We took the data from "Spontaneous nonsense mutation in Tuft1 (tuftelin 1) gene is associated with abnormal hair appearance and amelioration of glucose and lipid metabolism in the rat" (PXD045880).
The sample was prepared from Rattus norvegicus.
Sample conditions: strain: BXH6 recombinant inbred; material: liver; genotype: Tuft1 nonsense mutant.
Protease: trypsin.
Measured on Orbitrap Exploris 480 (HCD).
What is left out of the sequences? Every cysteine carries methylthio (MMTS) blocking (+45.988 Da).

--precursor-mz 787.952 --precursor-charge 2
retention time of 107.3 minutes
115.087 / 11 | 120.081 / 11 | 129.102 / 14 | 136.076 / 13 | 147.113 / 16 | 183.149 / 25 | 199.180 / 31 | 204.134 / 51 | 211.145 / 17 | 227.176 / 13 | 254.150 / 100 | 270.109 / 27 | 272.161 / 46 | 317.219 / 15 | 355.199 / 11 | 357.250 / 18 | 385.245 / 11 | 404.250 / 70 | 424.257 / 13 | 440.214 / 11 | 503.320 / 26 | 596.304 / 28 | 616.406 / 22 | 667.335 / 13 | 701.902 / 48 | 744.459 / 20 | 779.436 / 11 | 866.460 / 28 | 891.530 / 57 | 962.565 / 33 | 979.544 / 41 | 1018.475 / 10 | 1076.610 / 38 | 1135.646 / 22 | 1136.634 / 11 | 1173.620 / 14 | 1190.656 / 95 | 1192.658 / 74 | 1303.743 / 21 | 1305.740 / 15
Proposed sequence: ASLINNAFQLVSIGK, 0.99
Matched intensity: 67%
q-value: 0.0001
Source protein: Endoplasmic reticulum aminopeptidase 1 (Erap1, Q9JJ22)
Position in protein: 626-640
Taxon: Rattus norvegicus
Neutral mass: 1573.889 Da
Annotated peaks:
115.087 / 11 <none> | 120.081 / 11 <imm F> | 129.102 / 14 <y1-18> | 136.076 / 13 <none> | 147.113 / 16 <y1> | 183.149 / 25 <none> | 199.180 / 31 <int(LI-28)> | 204.134 / 51 <y2> | 211.145 / 17 <none> | 227.176 / 13 <int(LI)> | 254.150 / 100 <b3-18> | 270.109 / 27 <none> | 272.161 / 46 <b3> | 317.219 / 15 <y3> | 355.199 / 11 <none> | 357.250 / 18 <a4> | 385.245 / 11 <b4> | 404.250 / 70 <y4> | 424.257 / 13 <none> | 440.214 / 11 <none> | 503.320 / 26 <y5> | 596.304 / 28 <b6-17> | 616.406 / 22 <y6> | 667.335 / 13 <b7-17> | 701.902 / 48 <none> | 744.459 / 20 <y7> | 779.436 / 11 <precursor-17^2> | 866.460 / 28 <none> | 891.530 / 57 <y8> | 962.565 / 33 <y9> | 979.544 / 41 <none> | 1018.475 / 10 <none> | 1076.610 / 38 <y10> | 1135.646 / 22 <none> | 1136.634 / 11 <none> | 1173.620 / 14 <y11-17> | 1190.656 / 95 <y11> | 1192.658 / 74 <none> | 1303.743 / 21 <y12> | 1305.740 / 15 <none>
Probably mixed in: GDPLGGVISNYLLEK [z=2] - 270.11 b3; 440.21 b5; 866.46 y7; 979.54 y8; 1192.66 y11; 1305.74 y12